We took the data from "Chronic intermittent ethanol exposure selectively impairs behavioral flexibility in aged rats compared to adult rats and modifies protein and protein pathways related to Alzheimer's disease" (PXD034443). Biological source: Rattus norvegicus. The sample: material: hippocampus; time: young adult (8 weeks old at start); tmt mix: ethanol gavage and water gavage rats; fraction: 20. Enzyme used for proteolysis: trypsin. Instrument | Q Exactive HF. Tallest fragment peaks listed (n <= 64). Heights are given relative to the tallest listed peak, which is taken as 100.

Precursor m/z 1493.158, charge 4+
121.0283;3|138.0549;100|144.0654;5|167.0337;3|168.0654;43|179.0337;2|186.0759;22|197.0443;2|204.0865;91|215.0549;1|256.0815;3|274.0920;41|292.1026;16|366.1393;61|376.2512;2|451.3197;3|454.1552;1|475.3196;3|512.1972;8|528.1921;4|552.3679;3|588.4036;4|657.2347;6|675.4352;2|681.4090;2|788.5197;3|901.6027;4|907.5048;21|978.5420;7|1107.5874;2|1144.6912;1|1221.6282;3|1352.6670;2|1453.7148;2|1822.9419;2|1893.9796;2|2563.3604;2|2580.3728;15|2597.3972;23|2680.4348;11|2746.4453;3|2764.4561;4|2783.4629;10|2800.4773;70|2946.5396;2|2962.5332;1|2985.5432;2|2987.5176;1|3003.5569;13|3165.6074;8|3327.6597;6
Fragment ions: oxonium HexNAc fragment at 138.0549; oxonium HexNAc fragment at 144.0654; oxonium HexNAc-2H2O at 168.0654; oxonium HexNAc-H2O at 186.0759; oxonium HexNAc at 204.0865; oxonium NeuAc-H2O at 274.0920; oxonium NeuAc at 292.1026; oxonium HexHexNAc at 366.1393; b1 at 376.2512; y1 at 451.3197; b2 at 475.3196; oxonium HexHexNAcFuc at 512.1972; oxonium Hex2HexNAc at 528.1921; y2 at 552.3679; b3 at 588.4036; oxonium HexHexNAcNeuAc at 657.2347; b4 at 675.4352; y3 at 681.4090; b5 at 788.5197; b6 at 901.6027; y5 at 907.5048; y6 at 978.5420; y7 at 1107.5874; b8 at 1144.6912; y8 at 1221.6282; y9 at 1352.6670; y10 at 1453.7148; Y0 at 2597.3972; Y1 at 2800.4773; Y1+Fuc at 2946.5396; Y2 at 3003.5569; Y3 at 3165.6074; Y4 at 3327.6597
Candidate sequences:
1. (+304.21)-AVISLLN(+3372.19)ETMNEAPEETK(+304.21)	very likely, 90%
Chemical formula: C229[13C]14H400N32[15N]4O131S | Theoretical neutral mass: 5968.5817 Da | Backbone bonds with an ion: 15 of 17 | Stretches of unproven order: N7-E8, P14-E15